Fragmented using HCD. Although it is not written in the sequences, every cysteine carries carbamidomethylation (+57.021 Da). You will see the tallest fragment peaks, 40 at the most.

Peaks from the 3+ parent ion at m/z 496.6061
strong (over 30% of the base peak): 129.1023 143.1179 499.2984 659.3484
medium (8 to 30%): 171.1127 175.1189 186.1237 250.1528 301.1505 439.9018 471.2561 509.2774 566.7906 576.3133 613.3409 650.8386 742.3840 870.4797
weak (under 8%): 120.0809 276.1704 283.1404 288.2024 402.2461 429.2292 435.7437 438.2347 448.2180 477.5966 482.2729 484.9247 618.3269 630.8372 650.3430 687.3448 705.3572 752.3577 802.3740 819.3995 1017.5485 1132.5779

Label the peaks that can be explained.
y1 +R = 175.1189, y2 +L = 288.2024, y3 +N = 402.2461, y4 +P = 499.2984, y4^2 = 250.1528, y5 +N = 613.3409, y6 +E = 742.3840, y7 +K = 870.4797, y7^2 = 435.7437, y8 +F = 1017.5485, y8^2 = 509.2774, y9 +D = 1132.5779, y9^2 = 566.7906, y10^2 +K = 630.8372, y11^2 +G = 659.3484, y11^3 = 439.9018, y12^3 +I = 477.5966, b2 +GI = 171.1127, b5 +GKD = 471.2561, b6 +F = 618.3269, b8^2 +KE = 438.2347, y4-NH3 = 482.2729, y11-H2O^2 = 650.3430, y11-NH3^2 = 650.8386, b6-NH3^2 = 301.1505, b8-H2O^2 = 429.2292, a2 = 143.1179, int. GK = 186.1237, int. FK = 276.1704, int. GKDF = 448.2180, immonium F = 120.0809

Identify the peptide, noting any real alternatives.
1) GIGKDFKENPNLR | 0.99